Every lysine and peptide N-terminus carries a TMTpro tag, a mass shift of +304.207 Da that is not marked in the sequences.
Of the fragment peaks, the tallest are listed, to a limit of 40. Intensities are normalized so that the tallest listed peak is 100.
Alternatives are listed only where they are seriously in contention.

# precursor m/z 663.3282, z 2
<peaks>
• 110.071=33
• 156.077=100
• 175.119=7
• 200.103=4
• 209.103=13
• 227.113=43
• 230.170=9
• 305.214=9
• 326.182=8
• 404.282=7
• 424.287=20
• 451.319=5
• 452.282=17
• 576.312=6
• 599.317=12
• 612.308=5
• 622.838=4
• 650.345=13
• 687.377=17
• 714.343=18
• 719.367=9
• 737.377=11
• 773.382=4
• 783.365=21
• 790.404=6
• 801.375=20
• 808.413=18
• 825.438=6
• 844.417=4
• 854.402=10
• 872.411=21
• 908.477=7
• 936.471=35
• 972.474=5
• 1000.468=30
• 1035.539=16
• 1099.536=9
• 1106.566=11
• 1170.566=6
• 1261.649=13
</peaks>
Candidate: FM(ox)DSAQVAH (99%)
Molecular formula: C51[13C]7H89N13[15N]2O18S | Theoretical neutral mass: 1324.6406 Da | Share of listed intensity explained: 83% | Bond coverage: 8 of 8 | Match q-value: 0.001 | Protein match: Band 4.1-like protein 5 (Epb41l5, Q8BGS1) | Location: 88-96 | Species: Mus musculus | Measured neutral mass: 1324.642 Da | Order taken from the database: none
Explained peaks: 110.071 is imm. H; 156.077 is y(1); 200.103 is int AQ; 209.103 is y(2)-H2O; 227.113 is y(2); 305.214 is tag ion; 326.182 is y(3); 424.287 is a(1); 452.282 is b(1); 599.317 is b(2); 612.308 is y(6); 650.345 is b(3)-CH4SO; 714.343 is b(3); 737.377 is b(4)-CH4SO; 773.382 is a(4); 783.365 is b(4)-H2O; 801.375 is b(4); 808.413 is b(5)-CH4SO; 844.417 is a(5); 854.402 is b(5)-H2O; 872.411 is b(5); 936.471 is b(6)-CH4SO; 972.474 is a(6); 1000.468 is b(6); 1035.539 is b(7)-CH4SO; 1099.536 is b(7); 1170.566 is b(8)

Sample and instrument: Organism(s): Mus musculus. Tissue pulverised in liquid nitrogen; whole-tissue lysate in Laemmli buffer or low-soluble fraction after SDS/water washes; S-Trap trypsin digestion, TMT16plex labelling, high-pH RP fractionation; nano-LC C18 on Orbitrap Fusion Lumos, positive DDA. Sample conditions: strain: C57BL/6J; genotype: wild type; mixed in run: ages 6, 15, 24 and 30 months. Protein cleavage by trypsin. The data come from Orbitrap Fusion Lumos.